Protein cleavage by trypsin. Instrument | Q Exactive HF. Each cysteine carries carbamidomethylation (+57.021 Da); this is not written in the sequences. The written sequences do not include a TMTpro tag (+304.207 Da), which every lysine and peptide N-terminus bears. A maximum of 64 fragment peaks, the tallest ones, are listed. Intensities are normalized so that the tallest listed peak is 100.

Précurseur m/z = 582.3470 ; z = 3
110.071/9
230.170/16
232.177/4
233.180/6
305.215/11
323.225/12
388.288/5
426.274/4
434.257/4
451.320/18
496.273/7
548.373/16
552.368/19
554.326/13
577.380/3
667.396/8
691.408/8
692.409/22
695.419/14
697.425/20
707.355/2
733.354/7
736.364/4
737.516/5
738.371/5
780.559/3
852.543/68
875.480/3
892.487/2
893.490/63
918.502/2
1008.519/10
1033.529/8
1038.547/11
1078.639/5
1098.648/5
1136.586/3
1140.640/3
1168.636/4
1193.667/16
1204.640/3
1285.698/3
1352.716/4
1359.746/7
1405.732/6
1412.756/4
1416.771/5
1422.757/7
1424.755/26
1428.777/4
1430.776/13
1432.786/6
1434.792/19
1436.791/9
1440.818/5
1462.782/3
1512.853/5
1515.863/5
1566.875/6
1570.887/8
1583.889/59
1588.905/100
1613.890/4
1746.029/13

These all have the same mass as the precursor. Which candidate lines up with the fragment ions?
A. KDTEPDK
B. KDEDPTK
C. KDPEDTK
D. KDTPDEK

Option C. Totals of matched b and y ions: 5 for A, 7 for B, 9 for C and 5 for D.

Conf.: 98%
Peak assignments: 451.320 -> y1, 552.368 -> y2, 667.396 -> y3, 893.490 -> y5, 1008.519 -> y6, 737.516 -> b1, 852.543 -> b2, 1078.639 -> b4, 1193.667 -> b5, 875.480 -> y5-H2O, 305.215 -> cleaved tag